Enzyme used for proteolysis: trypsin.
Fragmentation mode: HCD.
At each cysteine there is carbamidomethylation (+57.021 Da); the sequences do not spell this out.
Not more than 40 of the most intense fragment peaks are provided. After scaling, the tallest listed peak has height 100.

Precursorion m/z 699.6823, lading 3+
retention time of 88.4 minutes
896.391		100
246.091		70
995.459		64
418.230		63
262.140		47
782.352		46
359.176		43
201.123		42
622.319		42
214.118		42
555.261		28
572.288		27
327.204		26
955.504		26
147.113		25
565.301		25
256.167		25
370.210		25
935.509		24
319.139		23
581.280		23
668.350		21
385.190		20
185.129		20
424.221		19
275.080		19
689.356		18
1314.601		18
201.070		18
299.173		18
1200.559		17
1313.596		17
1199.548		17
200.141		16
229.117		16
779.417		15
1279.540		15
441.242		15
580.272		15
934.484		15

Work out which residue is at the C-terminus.
K (lysine).

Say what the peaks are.
y(1) +K at 147.11, y(2) +D at 262.14, y(4) +GV at 418.23, y(5) +F at 565.30, y(6) +G at 622.32, y(7) +C at 782.35, y(8) +N at 896.39, y(9) +V at 995.46, y(11) +GF at 1199.55, y(12) +N at 1313.60, b(2) +MN at 246.09, b(3) +L at 359.18, b(6) +AAA at 572.29, b(10) at 955.50, b(6)-17 at 555.26, b(7)-17 at 668.35, internal LA at 185.13, internal VN at 214.12, internal LAA at 256.17, internal NC at 275.08, internal NLA at 299.17, internal NGF at 319.14, internal LVN at 327.20, internal NLAA at 370.21, y(11) 13C at 1200.56, y(12) 13C at 1314.60

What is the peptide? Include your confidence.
{"MNLAAALVNGFVNCGFGVDK": "confident, 99%"}

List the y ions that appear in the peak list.
y1, y2, y4, y5, y6, y7, y8, y9, y11 and y12.

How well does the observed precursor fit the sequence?
Since the calculated m/z is 699.6800, the error works out to +3.2 ppm.